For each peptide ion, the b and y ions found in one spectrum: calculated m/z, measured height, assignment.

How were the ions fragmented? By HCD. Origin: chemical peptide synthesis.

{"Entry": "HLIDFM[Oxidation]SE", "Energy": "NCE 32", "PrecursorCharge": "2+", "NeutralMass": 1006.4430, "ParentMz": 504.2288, "m_z": [148.060, 235.092, 251.150, 364.234, 382.128, 387.186, 430.702, 479.261, 626.330, 773.365, 860.397], "relInt": [39, 64, 45, 17, 4, 6, 2, 52, 100, 25, 6], "ann": ["y1", "y2", "b2", "b3", "y3", "b6++", "b7++", "b4", "b5", "b6", "b7"]}

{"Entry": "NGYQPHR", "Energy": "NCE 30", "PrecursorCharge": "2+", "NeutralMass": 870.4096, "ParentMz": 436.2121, "m_z": [172.072, 175.119, 269.148, 312.178, 335.135, 349.156, 350.680, 379.191, 409.231, 463.194, 537.289, 700.353, 757.374], "relInt": [19, 21, 1, 6, 23, 2, 2, 6, 100, 1, 33, 14, 12], "ann": ["b2", "y1", "y4++", "y2", "b3", "b6++", "y5++", "y6++", "y3", "b4", "y4", "y5", "y6"]}

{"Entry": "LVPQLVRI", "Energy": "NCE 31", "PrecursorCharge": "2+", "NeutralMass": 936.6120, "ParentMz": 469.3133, "m_z": [132.102, 213.160, 288.203, 314.711, 363.237, 387.271, 438.271, 500.355, 628.414, 725.467], "relInt": [2, 10, 3, 1, 100, 12, 2, 42, 40, 89], "ann": ["y1", "b2", "y2", "y5++", "y6++", "y3", "b4", "y4", "y5", "y6"]}